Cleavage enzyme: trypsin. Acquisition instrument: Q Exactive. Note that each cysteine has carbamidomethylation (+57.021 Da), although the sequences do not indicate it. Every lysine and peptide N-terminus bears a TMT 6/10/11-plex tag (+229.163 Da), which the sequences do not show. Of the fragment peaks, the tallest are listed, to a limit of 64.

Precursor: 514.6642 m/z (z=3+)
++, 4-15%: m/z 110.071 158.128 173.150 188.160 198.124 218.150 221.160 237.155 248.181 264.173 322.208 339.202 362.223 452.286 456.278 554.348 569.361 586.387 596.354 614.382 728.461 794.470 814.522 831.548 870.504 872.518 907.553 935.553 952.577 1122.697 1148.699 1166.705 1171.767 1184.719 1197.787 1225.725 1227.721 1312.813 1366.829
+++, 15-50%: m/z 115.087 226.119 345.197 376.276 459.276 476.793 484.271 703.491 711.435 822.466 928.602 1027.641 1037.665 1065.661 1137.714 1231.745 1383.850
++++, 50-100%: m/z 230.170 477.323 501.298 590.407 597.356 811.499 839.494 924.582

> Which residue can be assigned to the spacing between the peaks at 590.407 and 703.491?
Here the gap is 113.084, a match for leucine or isoleucine (L/I) with its residue mass of 113.084.

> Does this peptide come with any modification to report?
Negative.

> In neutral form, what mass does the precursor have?
1540.971 Da, where the mass equals 3 times (m/z − 1.00728).

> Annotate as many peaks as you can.
- y1 +K, 376.276
- y2 +T, 477.323
- y3 +L, 590.407
- y4 +I, 703.491
- y5 +Q, 831.548
- y6 +P, 928.602
- y8 +RI, 1197.787
- b1 +D, 345.197
- b2 +R, 501.298
- b3 +I, 614.382
- b4 +P, 711.435
- b5 +Q, 839.494
- b6 +I, 952.577
- b6²⁺, 476.793
- b7 +L, 1065.661
- b8 +T, 1166.705
- y5-NH3, 814.522
- b2-NH3, 484.271
- b3-NH3, 597.356
- b5-NH3, 822.466
- b6-NH3, 935.553
- b8-H2O, 1148.699
- a3, 586.387
- a5, 811.499
- a6, 924.582
- a7, 1037.665
- PQ-CO internal, 198.124
- PQ internal, 226.119
- IPQ internal, 339.202
- IPQI internal, 452.286
- QILT internal, 456.278
- cleaved tag, 230.170

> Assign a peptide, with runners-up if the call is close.
DRIPQILTK (almost certain, 99%)